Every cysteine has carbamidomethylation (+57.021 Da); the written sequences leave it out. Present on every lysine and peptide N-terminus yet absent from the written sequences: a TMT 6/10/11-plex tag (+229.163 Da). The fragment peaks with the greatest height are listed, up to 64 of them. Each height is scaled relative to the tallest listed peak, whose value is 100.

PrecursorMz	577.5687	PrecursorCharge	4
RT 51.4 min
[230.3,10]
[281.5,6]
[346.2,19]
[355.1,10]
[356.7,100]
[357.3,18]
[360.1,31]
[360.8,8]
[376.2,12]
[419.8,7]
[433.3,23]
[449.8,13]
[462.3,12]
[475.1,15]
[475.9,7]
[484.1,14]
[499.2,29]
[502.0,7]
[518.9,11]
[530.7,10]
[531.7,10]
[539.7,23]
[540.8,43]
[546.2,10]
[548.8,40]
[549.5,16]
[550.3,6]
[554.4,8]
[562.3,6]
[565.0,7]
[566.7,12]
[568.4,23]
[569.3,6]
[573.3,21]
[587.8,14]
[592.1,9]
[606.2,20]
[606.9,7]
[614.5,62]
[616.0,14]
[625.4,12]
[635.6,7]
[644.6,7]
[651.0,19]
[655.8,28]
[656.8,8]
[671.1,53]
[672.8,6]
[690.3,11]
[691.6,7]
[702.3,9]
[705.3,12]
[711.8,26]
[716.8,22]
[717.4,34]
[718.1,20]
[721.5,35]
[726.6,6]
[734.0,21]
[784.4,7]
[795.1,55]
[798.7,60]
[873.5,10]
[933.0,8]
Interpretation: unidentified
Observed mass: 2306.246 Da

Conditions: The sample was taken from Homo sapiens. Sample conditions: material: cell line lysate. The protease here was trypsin. Acquired on Orbitrap Fusion with CID. Fragment masses are of low resolution, good to about 0.5 m/z.